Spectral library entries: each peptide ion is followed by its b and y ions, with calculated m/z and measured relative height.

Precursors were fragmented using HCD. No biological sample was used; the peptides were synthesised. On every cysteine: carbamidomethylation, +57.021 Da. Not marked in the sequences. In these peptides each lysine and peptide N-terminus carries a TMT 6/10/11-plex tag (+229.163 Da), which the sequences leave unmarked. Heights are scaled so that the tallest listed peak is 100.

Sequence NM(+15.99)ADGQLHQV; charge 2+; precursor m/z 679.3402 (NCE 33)
246.145 27 y2 / 344.213 8 b1 / 383.204 76 y3 / 491.249 6 b2 / 496.288 9 y4 / 556.771 94 b8²⁺ / 562.286 6 b3 / 620.801 92 b9²⁺ / 624.346 3 y5 / 677.313 39 b4 /
681.368 16 y6 / 734.334 8 b5 / 796.395 3 y7 / 862.393 76 b6 / 975.477 100 b7 / 1112.536 15 b8

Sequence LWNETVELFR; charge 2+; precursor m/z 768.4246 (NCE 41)
175.119 100 y1 / 322.187 20 y2 / 343.254 94 b1 / 435.271 54 y3 / 529.334 32 b2 / 564.314 13 y4 / 643.377 34 b3 / 663.382 12 y5 / 764.430 34 y6 / 772.419 52 b4 /
873.467 56 b5 / 893.473 16 y7 / 972.535 25 b6 / 1007.516 25 y8 / 1101.578 43 b7 / 1193.595 49 y9 / 1214.662 4 b8

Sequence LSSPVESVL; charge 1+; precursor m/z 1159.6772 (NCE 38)
231.170 3 y2 / 343.254 80 b1 / 430.286 94 b2 / 517.318 100 b3 / 614.371 7 b4 / 643.366 3 y6 / 713.440 34 b5 / 842.482 50 b6 / 929.514 32 b7 / 1028.583 5 b8

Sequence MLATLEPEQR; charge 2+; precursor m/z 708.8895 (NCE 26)
175.119 16 y1 / 303.178 66 y2 / 361.211 32 b1 / 474.295 23 b2 / 529.273 81 y4 / 545.332 18 b3 / 646.380 14 b4 / 658.315 8 y5 / 759.464 17 b5 / 771.400 8 y6 /
872.447 17 y7 / 888.506 100 b6 / 943.484 25 y8 / 985.559 2 b7 / 1056.568 31 y9 / 1114.602 37 b8 / 1242.660 7 b9

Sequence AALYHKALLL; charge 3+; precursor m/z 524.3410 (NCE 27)
245.186 50 y2 / 372.244 12 b2 / 393.229 75 b5²⁺ / 462.316 37 y6²⁺ / 485.328 37 b3 / 571.858 100 b6²⁺ / 607.377 50 b7²⁺ / 648.392 87 b4 / 663.919 100 b8²⁺ / 720.461 25 b9²⁺ /
786.565 37 y5 / 923.624 12 y6

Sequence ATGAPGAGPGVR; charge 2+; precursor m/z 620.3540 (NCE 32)
175.119 62 y1 / 301.207 49 b1 / 402.255 22 b2 / 428.262 13 y4 / 459.276 17 b3 / 485.283 9 y5 / 530.314 100 b4 / 556.320 5 y6 / 613.342 10 y7 / 627.366 3 b5 /
684.388 12 b6 / 710.394 72 y8 / 755.425 40 b7 / 781.432 10 y9 / 812.446 59 b8 / 838.453 36 y10 / 939.501 74 y11 / 966.521 18 b10 / 1065.589 38 b11

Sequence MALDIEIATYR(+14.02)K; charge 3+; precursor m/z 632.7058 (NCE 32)
361.211 22 b1 / 376.276 37 y1 / 432.248 19 b2 / 441.274 5 y5²⁺ / 497.816 61 y6²⁺ / 545.332 10 b3 / 618.879 100 y8²⁺ / 660.359 70 b4 / 676.393 17 y9²⁺ / 732.935 13 y10²⁺ /
760.921 11 b11²⁺ / 768.453 44 y11²⁺ / 773.443 20 b5 / 902.485 53 b6 / 994.625 6 y6 / 1015.570 8 b7

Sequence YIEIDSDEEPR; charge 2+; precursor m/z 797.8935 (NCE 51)
175.119 96 y1 / 272.172 100 y2 / 393.234 68 b1 / 401.214 3 y3 / 506.318 24 b2 / 530.257 9 y4 / 635.360 32 b3 / 732.316 3 y6 / 748.444 2 b4 / 863.471 5 b5 /
1065.530 1 b7